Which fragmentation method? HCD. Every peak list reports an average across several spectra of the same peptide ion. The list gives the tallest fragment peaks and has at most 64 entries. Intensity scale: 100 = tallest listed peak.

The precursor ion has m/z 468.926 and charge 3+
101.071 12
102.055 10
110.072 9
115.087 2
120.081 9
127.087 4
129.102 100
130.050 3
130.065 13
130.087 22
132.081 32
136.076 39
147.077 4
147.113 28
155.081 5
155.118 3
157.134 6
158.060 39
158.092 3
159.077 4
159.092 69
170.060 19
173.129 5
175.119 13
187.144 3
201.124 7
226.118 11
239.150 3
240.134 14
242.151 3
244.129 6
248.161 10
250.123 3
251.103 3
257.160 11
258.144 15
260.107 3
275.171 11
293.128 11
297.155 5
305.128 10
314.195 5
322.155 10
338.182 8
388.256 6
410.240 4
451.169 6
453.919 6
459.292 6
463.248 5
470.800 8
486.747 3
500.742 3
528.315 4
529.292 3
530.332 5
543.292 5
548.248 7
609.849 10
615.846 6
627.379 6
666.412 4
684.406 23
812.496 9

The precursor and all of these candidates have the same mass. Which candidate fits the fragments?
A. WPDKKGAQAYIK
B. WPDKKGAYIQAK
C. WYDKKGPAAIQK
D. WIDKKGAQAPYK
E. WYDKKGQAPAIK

It is C, WYDKKGPAAIQK. Matched b and y ions: 2 for A, 3 for B, 12 for C, 3 for D and 8 for E.

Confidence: very high
Peak annotations:
| m/z | ion |
|---|---|
| 147.113 | y1 |
| 275.171 | y2 |
| 388.256 | y3 |
| 459.292 | y4 |
| 530.332 | y5 |
| 627.379 | y6 |
| 314.195 | y6^2 |
| 684.406 | y7 |
| 812.496 | y8 |
| 470.800 | y9^2 |
| 528.315 | y10^2 |
| 609.849 | y11^2 |
| 129.102 | y1-18 |
| 130.087 | y1-17 |
| 258.144 | y2-17 |
| 257.160 | y5-17^2 |
| 500.742 | b9-17^2 |
| 322.155 | a2 |
| 463.248 | p-17^3 |
| 127.087 | internal GP-28 |
| 155.081 | internal GP |
| 226.118 | internal GPA |
| 240.134 | internal PAA |
| 242.151 | internal IQ |
| 244.129 | internal DK |
| 297.155 | internal GPAA |
| 101.071 | Imm-Q |
| 136.076 | Imm-Y |
| 159.092 | Imm-W |